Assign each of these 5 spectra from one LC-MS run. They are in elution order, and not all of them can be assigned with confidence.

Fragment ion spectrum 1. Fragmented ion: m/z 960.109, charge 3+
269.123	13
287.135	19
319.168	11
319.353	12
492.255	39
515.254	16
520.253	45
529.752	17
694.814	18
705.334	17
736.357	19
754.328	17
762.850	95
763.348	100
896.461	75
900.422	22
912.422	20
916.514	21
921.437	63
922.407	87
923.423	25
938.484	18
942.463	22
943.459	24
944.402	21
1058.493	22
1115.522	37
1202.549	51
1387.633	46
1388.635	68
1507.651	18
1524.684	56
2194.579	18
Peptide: QGTIHGQ[Deamidated]TGDTTRHGQSGHGQSTQTGSR (0.65); else QGTIHGQTGDTTRHGQ[Deamidated]SGHGQSTQTGSR (0.15); else Q[Deamidated]GTIHGQTGDTTRHGQSGHGQSTQTGSR (0.05); else QGTIHGQTGDTTRHGQSGHGQSTQTGSR isolated at M+1 (0.05)
A deamidated peptide is hard to tell from a heavier isotope of the unmodified one.
What each peak is under the best match: 269.123 is b(3)-18; 287.135 is b(3); 319.168 is y(3); 520.253 is b(5)-17; 529.752 is y(10)^2; 705.334 is b(7)-18; 736.357 is y(7); 754.328 is y(15)-17^2; 762.850 is y(15)^2; 763.348 is y(15)^2 M+1; 921.437 is y(9); 1058.493 is y(10); 1115.522 is y(11); 1202.549 is y(12); 1387.633 is y(14); 1388.635 is y(14) M+1; 1507.651 is y(15)-17; 1524.684 is y(15)

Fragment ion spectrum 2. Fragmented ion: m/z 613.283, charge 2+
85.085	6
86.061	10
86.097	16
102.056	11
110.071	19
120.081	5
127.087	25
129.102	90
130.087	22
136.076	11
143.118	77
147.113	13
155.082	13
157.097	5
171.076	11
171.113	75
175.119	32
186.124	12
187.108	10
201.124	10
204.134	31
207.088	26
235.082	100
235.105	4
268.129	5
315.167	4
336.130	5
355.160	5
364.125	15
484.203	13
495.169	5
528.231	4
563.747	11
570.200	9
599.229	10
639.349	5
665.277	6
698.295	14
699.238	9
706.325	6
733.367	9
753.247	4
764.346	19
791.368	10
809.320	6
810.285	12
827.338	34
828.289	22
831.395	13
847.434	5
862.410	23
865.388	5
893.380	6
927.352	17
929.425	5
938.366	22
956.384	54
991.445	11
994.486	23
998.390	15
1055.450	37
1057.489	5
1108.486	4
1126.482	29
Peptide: VAVEEVDEEGK + a sodium ion in place of a proton (+21.982 Da) (site open) (0.90)
What each peak is: 102.056 is imm. E; 129.102 is y(1)-18; 130.087 is y(1)-17; 143.118 is a(2); 147.113 is y(1); 171.113 is b(2); 186.124 is y(2)-18; 187.108 is y(2)-17; 204.134 is y(2); 355.160 is y(3); 484.203 is y(4); 495.169 is internal-VDEE[Cation:Na]; 528.231 is y(9)^2; 563.747 is y(10)^2; 599.229 is y(5); 698.295 is y(6); 809.320 is y(7)-18; 827.338 is y(7); 938.366 is y(8)-18; 956.384 is y(8); 1055.450 is y(9); 1108.486 is y(10)-18; 1126.482 is y(10)

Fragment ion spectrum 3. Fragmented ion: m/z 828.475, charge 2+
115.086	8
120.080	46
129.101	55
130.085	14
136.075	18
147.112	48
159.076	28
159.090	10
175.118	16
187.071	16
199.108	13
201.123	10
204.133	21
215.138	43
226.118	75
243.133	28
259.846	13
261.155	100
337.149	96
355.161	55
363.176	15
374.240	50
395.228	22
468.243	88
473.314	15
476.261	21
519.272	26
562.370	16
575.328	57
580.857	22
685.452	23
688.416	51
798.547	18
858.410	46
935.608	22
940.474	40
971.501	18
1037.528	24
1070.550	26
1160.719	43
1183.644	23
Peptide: IED[Dehydrated]GVPQHLVLVLGGK (0.85); else none of these (0.15)
Chemical formula: C76H126N20O21
Order not shown by the fragments: I1-E2, D3-V5, P6-Q7
What each peak is: 129.101 is y(1)-18; 130.085 is y(1)-17; 147.112 is y(1); 204.133 is y(2); 215.138 is a(2); 226.118 is internal-PQ; 243.133 is b(2); 261.155 is y(3); 363.176 is internal-PQH; 374.240 is y(4); 473.314 is y(5); 476.261 is internal-PQHL; 575.328 is internal-PQHLV; 580.857 is y(11)^2; 685.452 is y(7); 688.416 is internal-PQHLVL; 798.547 is y(8); 858.410 is b(8); 935.608 is y(9); 971.501 is b(9); 1070.550 is b(10); 1160.719 is y(11); 1183.644 is b(11)

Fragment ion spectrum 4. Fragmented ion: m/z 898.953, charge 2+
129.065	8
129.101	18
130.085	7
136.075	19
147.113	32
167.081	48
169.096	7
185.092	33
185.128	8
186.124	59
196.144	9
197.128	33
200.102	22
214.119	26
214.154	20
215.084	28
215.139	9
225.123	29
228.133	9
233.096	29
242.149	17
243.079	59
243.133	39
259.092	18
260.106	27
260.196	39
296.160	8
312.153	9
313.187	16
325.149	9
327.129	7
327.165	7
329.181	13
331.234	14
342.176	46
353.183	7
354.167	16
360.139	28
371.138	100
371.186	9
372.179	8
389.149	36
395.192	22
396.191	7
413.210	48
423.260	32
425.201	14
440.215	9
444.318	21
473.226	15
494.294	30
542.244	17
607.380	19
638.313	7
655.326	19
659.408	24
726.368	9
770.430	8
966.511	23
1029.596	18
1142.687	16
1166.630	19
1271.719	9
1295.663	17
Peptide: EMQIESLTEELAYLK (0.99)
Chemical formula: C79H129N17O28S
Order not shown by the fragments: E1-Q3, S6-L7, T8-E10
What each peak is: 129.101 is y(1)-18; 130.085 is y(1)-17; 136.075 is imm. Y; 147.113 is y(1); 233.096 is a(2); 243.079 is b(2)-18; 260.196 is y(2); 354.167 is internal-EEL-18; 360.139 is internal-TEE; 371.138 is b(3)-18; 372.179 is internal-EEL; 389.149 is b(3); 423.260 is y(3); 473.226 is internal-LTEE; 494.294 is y(4); 607.380 is y(5); 966.511 is y(8); 1166.630 is y(10); 1295.663 is y(11)

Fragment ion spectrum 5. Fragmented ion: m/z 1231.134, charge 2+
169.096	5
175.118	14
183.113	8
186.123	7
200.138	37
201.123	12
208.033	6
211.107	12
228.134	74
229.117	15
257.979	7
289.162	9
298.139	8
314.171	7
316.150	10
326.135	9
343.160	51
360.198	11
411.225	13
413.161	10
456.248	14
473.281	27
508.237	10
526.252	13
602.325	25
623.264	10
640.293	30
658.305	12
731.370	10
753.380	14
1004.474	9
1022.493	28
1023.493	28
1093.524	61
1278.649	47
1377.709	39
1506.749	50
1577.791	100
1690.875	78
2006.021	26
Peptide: NLDLDSIIAEVK[Carbamidomethyl]AQYEEIANR (0.90)
Chemical formula: C106H173N29O38
Order not shown by the fragments: N1-L2, D5-S6, Q14-Y15
What each peak is: 175.118 is y(1); 183.113 is internal-SI-18; 200.138 is a(2); 201.123 is internal-SI; 211.107 is b(2)-17; 228.134 is b(2); 229.117 is internal-LD; 289.162 is y(2); 298.139 is internal-LDS-18; 314.171 is internal-IAE; 316.150 is internal-LDS; 326.135 is b(3)-17; 343.160 is b(3); 360.198 is y(3); 456.248 is b(4); 473.281 is y(4); 602.325 is y(5); 640.293 is b(6)-18; 658.305 is b(6); 731.370 is y(6); 753.380 is b(7)-18; 1004.474 is y(8)-18; 1022.493 is y(8); 1023.493 is y(8) M+1; 1093.524 is y(9); 1278.649 is y(10); 1377.709 is y(11); 1506.749 is y(12); 1577.791 is y(13); 1690.875 is y(14); 2006.021 is y(17)

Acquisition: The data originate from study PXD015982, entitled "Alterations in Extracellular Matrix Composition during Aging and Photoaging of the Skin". The sample comes from Homo sapiens. Experimental condition: material: skin, forearm (sun-exposed). Digestion protease: trypsin. The experiment used LTQ Orbitrap Velos as its mass spectrometer.